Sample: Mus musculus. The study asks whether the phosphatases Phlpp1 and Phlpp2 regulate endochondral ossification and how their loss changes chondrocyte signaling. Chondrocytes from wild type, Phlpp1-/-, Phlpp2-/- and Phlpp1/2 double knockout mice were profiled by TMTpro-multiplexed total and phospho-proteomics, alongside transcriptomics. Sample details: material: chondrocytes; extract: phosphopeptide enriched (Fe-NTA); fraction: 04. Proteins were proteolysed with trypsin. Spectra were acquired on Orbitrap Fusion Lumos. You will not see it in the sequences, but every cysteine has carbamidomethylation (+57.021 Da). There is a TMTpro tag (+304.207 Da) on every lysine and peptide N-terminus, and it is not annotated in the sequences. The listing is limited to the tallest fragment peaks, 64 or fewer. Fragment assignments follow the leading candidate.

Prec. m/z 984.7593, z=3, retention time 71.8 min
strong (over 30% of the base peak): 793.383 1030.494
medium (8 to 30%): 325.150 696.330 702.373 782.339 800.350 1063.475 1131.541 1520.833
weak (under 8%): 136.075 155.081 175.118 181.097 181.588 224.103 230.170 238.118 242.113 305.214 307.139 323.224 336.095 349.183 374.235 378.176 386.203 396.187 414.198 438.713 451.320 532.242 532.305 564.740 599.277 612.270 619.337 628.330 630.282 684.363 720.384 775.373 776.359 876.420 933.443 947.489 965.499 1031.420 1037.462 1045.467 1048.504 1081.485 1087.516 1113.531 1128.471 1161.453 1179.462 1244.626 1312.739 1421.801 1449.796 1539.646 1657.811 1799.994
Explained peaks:
* 175.118 = y1 +R
* 349.183 = y3 +SS
* 599.277 = y5 +SY
* 696.330 = y6 +P
* 793.383 = y7 +P
* 1031.420 = y9 +GT(ph)
* 1128.471 = y10 +P
* 564.740 = y10(2+)
* 630.282 = b3 +S(ph)GT
* 775.373 = y7-H2O
* 776.359 = y7-NH3
* 876.420 = y8-H3PO4
* 438.713 = y8-H3PO4(2+)
* 933.443 = y9-H3PO4
* 1030.494 = y10-H3PO4
* 1131.541 = y11-H3PO4
* 1244.626 = y12-H3PO4
* 1657.811 = y17-H3PO4
* 532.305 = b3-H3PO4
* 612.270 = b3-H2O
* 619.337 = b4-H3PO4
* 720.384 = b5-H3PO4
* 800.350 = b5-H2O
* 1179.462 = b8-H2O
* 155.081 = internal PG
* 224.103 = internal PGS-H2O
* 242.113 = internal PGS
* 336.095 = internal T(ph)PG
* 414.198 = internal PGSTA
* 532.242 = internal PPSYS
* 136.075 = immonium Y
* 305.214 = tag ion
Candidates:
#1 S(ph)GTSTPTT(ph)PGSTAITPGT(ph)PPSYSSR: low, 55%
#2 S(ph)GTST(ph)PTTPGSTAITPGT(ph)PPSYSSR: very low, 25%
#3 S(ph)GTSTPT(ph)TPGSTAITPGT(ph)PPSYSSR: very low, 15%
Positional isomers that this scan does not fully resolve.
Organism: Mus musculus | Measured neutral mass: 2951.256 Da